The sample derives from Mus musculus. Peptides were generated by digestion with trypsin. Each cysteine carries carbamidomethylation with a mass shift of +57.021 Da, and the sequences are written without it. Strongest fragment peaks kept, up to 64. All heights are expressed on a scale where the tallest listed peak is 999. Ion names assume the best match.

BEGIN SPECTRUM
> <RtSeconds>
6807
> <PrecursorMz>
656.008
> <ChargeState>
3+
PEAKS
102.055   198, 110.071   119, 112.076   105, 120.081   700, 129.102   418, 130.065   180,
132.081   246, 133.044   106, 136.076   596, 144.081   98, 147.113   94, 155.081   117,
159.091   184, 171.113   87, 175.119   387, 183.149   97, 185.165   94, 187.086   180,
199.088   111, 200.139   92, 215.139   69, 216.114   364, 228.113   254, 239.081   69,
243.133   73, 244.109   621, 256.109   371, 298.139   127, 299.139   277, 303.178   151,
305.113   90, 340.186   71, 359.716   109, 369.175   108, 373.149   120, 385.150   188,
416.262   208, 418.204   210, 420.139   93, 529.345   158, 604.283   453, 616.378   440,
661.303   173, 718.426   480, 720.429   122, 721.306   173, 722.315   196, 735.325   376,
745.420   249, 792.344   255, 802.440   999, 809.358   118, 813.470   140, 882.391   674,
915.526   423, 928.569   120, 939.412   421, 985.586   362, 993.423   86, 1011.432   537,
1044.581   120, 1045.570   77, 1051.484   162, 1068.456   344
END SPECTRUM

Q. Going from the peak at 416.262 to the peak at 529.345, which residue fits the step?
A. gap=113.083; residue=leucine or isoleucine (L/I); residue mass=113.084

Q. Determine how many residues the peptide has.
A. Length: 17 residues.

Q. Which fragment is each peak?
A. 175.119 y1, 303.178 y2, 416.262 y3, 529.345 y4, 616.378 y5, 745.420 y6, 802.440 y7, 915.526 y8, 200.139 b2, 809.358 b7, 1051.484 b9, 102.055 immonium E, 120.081 immonium F, 133.044 immonium C(cam)

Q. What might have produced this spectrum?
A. AKNFSTCLELGESLLQR - almost certain

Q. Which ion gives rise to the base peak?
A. m/z 802.440: y7, the last 7 residues (GESLLQR), charge 1+.

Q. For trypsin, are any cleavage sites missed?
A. Yes: after K2 (1 in all).